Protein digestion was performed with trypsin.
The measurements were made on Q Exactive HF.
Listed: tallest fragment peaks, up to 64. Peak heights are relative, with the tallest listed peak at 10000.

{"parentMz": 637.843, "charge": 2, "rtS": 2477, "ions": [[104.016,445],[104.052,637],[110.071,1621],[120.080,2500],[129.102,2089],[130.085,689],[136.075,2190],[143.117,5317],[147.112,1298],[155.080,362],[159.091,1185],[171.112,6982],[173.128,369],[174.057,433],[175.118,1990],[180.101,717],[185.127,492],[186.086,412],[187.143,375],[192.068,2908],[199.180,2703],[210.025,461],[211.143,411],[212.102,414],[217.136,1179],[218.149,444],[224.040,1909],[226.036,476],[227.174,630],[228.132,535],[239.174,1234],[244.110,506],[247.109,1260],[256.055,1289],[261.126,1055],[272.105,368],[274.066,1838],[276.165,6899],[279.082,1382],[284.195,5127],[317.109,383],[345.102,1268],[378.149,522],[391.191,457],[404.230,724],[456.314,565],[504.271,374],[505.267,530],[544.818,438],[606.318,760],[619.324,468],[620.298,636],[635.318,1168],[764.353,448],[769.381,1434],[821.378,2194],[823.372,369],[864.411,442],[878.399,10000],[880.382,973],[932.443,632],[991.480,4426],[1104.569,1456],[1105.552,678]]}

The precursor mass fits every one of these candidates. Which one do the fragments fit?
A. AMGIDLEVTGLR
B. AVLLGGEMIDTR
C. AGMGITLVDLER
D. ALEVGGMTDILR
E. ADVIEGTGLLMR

B - AVLLGGEMIDTR.

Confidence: very strong, 99%
What each peak is: y1 +R (175.12), y2 +T (276.17), y3 +D (391.19), y4 +I (504.27), y5 +M (635.32), y6 +E (764.35), y7 +G (821.38), y8 +G (878.40), y9 +L (991.48), y10 +L (1104.57), b2 +AV (171.11), b3 +L (284.20), a2 (143.12), internal LL-CO (199.18), internal LL (227.17), internal LGG (228.13), imm(M) (104.05)